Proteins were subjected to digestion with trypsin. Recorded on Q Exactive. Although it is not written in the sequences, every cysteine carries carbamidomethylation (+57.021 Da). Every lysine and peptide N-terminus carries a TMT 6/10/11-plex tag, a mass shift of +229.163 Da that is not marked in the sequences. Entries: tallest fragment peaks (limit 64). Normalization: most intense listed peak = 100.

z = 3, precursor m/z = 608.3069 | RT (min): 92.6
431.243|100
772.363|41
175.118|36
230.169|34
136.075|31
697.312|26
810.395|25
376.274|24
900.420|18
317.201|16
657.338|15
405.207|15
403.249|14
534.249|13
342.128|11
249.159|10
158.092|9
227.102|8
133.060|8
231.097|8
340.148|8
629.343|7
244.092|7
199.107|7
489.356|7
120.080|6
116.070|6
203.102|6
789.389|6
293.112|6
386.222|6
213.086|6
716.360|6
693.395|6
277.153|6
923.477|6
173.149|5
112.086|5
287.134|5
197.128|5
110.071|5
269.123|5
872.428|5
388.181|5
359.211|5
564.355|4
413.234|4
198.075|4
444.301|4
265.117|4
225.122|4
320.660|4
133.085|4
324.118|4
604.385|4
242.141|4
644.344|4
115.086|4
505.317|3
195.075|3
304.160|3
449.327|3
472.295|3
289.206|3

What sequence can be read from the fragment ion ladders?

A neutral mass of 1821.899 Da follows from the precursor at m/z 608.3069 with charge 3+.

The y ladder begins at 19.018 (water plus a proton) and is read from the C-terminus:
y1 175.118: +156.100 = R
y2 304.160: +129.042 = E
y3 405.207: +101.047 = T
y4 534.249: +129.042 = possibly E
y5 697.312: +163.063 = Y
y6 810.395: +113.083 = L/I
y7 923.477: +113.082 = L/I
Gap from the last y ion to MH+: 899.43 = an unresolved gap

We read the b series from the N-terminus, starting from a proton (1.007):
b1 317.201: +316.194 = S with the terminal +229.16
b2 431.243: +114.042 = N
b4 657.338: +226.095 = a gap consistent with E + P
b5 772.363: +115.025 = D
b6 900.420: +128.057 = Q

Together the steps give SN<226.095>DQLLY<129.042>TER, with each open stretch written as its mass. Each L may be isoleucine.

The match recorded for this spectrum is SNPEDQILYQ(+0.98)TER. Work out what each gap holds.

Gap 226.095 -> PE (226.095)
Gap 129.042 -> Q(+0.98) (129.043)
Its calculated mass is 1821.895 Da, and the precursor gives 1821.899.

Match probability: 0.99
Peak identities: b2 (431.243) | b5 (772.363) | y1 (175.118) | tag ion (230.169) | imm(Y) (136.075) | y5 (697.312) | y6 (810.395) | b6 (900.420) | b1 (317.201) | b4 (657.338) | y3 (405.207) | a2 (403.249) | y4 (534.249) | internal PED (342.128) | internal LY-CO (249.159) | y1-NH3 (158.092) | internal PE (227.102) | internal Q(+0.98)T (231.097) | a4 (629.343) | internal DQ (244.092) | internal PE-CO (199.107) | internal Q(+0.98)T-CO (203.102) | internal YQ(+0.98) (293.112) | internal Q(+0.98)T-H2O (213.086) | internal LY (277.153) | y7 (923.477) | imm(R-NH3) (112.086) | y2-NH3 (287.134) | a6 (872.428) | y3-NH3 (388.181) | b2-H2O (413.234) | internal YQ(+0.98)-CO (265.117) | internal PED-H2O (324.118) | y2 (304.160) | a1 (289.206)